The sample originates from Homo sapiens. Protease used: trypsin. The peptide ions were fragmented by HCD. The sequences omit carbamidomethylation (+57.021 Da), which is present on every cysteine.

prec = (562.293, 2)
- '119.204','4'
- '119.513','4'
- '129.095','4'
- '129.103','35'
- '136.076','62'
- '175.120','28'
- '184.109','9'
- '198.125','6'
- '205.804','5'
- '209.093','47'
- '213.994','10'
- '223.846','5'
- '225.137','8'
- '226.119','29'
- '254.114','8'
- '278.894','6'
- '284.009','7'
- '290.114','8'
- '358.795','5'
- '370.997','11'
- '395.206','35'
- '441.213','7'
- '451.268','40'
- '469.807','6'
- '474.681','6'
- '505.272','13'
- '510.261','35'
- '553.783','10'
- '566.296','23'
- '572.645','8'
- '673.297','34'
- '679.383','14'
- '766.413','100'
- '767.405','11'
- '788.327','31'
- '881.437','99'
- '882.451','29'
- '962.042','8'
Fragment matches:
136.076: immonium Y
175.120: y1
225.137: b2-H2O
226.119: b2-NH3
451.268: y3
505.272: y8 2+
553.783: precursor-NH3 2+
566.296: y4
679.383: y5
766.413: y6
881.437: y7
Hits:
  NKDSIDLYR	almost certain
Molecular formula: C48H78N14O17; Calculated monoisotopic mass: 1122.5669 Da; Measured neutral mass: 1122.571 Da; Residues whose order the peaks leave open: L7-Y8